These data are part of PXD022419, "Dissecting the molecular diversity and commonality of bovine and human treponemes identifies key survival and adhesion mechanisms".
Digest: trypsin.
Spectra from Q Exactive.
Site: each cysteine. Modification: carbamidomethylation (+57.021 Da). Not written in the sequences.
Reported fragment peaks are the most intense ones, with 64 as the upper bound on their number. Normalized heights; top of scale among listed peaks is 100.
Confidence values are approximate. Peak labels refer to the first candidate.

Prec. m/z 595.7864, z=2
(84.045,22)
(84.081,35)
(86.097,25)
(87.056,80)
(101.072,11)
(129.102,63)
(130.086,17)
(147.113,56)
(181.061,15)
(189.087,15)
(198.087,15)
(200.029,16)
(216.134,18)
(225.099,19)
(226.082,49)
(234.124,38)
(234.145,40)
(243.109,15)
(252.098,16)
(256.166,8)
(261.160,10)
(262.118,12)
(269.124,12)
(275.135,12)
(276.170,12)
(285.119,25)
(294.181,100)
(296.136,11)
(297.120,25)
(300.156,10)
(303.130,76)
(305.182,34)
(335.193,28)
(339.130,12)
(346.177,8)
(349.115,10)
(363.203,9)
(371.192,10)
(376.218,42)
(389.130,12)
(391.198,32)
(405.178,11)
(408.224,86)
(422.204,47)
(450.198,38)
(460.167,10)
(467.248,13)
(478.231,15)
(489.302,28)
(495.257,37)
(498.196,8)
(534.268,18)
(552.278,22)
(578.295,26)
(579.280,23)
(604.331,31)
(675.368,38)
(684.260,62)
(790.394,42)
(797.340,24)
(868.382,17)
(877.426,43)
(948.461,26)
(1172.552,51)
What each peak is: 147.113 = y1; 234.145 = y2; 305.182 = y3; 376.218 = y4; 489.302 = y5; 604.331 = y6; 675.368 = y7; 790.394 = y8; 877.426 = y9; 948.461 = y10; 243.109 = b2; 129.102 = y1-H2O; 130.086 = y1-NH3; 216.134 = y2-H2O; 225.099 = b2-H2O; 226.082 = b2-NH3; 296.136 = b3-H2O; 297.120 = b3-NH3; 498.196 = b5-H2O; 684.260 = b7-H2O; 797.340 = b8-H2O; 868.382 = b9-H2O; 101.072 = a1; 256.166 = int(IAA); 300.156 = int(ADI); 371.192 = int(ADIA); 389.130 = int(SDAD); 84.045 = imm Q-NH3; 84.081 = imm K-NH3; 86.097 = imm L/I; 87.056 = imm N
Proposed sequence: QNASDADIAASK - almost certain
Share of listed intensity explained: 51% | Bonds covered: 10 of 11 | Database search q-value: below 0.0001 | Observed mass: 1189.558 Da | Order not fixed by the main ion series: Q1-N2